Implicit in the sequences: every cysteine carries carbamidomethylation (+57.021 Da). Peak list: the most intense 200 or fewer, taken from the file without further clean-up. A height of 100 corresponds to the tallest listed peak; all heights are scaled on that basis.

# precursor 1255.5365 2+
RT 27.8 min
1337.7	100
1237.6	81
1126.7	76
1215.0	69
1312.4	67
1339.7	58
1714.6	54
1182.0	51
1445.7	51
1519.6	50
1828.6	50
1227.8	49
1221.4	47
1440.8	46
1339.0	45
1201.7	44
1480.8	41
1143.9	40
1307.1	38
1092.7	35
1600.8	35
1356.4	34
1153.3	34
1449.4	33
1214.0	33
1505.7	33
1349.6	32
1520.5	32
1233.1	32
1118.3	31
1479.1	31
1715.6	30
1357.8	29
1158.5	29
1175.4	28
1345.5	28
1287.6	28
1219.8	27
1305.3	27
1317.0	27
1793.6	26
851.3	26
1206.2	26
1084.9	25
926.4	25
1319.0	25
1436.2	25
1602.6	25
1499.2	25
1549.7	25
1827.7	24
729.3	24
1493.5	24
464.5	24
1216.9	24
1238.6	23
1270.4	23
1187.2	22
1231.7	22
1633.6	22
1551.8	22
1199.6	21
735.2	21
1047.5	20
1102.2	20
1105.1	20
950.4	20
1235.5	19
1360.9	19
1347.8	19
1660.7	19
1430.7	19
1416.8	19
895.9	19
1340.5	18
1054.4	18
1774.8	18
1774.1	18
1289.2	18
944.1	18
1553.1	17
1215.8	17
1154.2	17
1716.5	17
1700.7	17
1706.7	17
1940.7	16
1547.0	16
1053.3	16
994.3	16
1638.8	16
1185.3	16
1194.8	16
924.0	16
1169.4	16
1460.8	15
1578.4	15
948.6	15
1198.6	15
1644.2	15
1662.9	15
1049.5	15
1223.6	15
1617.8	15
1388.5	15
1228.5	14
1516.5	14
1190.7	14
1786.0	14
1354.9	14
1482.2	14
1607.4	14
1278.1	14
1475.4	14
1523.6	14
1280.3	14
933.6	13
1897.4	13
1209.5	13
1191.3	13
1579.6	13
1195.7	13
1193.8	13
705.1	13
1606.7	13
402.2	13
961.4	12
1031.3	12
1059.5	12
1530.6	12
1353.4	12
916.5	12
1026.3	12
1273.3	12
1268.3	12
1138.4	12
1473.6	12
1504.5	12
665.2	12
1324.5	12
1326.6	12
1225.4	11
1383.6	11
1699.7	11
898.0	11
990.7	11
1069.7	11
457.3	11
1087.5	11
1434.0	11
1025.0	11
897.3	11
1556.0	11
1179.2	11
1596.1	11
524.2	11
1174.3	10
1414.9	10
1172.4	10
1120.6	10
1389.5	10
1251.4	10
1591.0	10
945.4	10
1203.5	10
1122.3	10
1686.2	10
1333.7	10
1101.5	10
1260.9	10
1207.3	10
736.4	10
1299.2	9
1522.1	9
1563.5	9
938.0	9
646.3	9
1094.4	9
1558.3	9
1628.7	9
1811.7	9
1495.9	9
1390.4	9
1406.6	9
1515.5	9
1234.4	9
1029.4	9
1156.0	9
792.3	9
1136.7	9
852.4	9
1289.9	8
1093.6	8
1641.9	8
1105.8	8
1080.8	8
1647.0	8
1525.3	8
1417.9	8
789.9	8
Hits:
1. EEPDVIINCGAM(ox)TNVDGCETNR (fairly high, 90%)
Backbone bonds with an ion: 12 of 21
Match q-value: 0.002
Order not shown by the fragments: P3-V5, T13-N14, G17-R22
Labelled peaks: y20++ (1126.7) | y11+ (1312.4) | y15+ (1714.6) | y13+ (1440.8) | y14+ (1600.8) | y15+ 13C (1715.6) | b12+ (1345.5) | y7+ (851.3) | y16+ (1827.7) | y8+ (950.4) | b16+ (1774.8) | y17+ (1940.7) | b11+ (1198.6) | y12+ (1383.6) | y7+ 13C (852.4)

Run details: Organism: Eubacterium limosum. Experimental condition: strain: ATCC 8486; genome: CP019962.1; material: cells; treatment: gamma-butyrobetaine as growth substrate; dose: 50 mM; medium: defined anaerobic low salt medium. Protease used: trypsin. Recorded on Orbitrap Fusion. Fragments were measured at unit resolution, so match them within 0.5 m/z.